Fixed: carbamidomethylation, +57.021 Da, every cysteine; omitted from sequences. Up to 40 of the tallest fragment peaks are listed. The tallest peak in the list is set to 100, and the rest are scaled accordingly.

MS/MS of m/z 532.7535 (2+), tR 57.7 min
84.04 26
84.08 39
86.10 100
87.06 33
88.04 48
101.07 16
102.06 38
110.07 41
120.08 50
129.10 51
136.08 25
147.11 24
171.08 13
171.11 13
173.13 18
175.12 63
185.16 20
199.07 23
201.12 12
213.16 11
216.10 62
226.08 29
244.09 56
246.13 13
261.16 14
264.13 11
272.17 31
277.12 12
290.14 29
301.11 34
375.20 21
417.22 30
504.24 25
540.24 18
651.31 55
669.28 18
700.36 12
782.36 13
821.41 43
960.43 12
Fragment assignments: 86.10 [imm(L/I)], 216.10 [a2+], 244.09 [b2+], 651.31 [y5+], 129.10 [y1-H2O+], 120.08 [imm(F)], 821.41 [y7+], 84.08 [imm(K-NH3)], 102.06 [imm(E)], 301.11 [b3+], 87.06 [a1+], 226.08 [b2-H2O+], 84.04 [imm(E-H2O)], 504.24 [y4+], 147.11 [y1+], 375.20 [y3+], 261.16 [y2+], 171.11 [int(GL)], 277.12 [int(FE)]
Rank 1: NEGLFENNK
Assignment confidence: confident, 99%
Bond coverage: 7 of 8
Organism: Mus musculus
Neutral mass: 1063.492 Da

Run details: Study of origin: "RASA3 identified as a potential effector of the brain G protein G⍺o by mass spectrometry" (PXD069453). In terms of species, the sample is from Mus musculus. Digestion protease: trypsin. Spectra from Q Exactive Plus.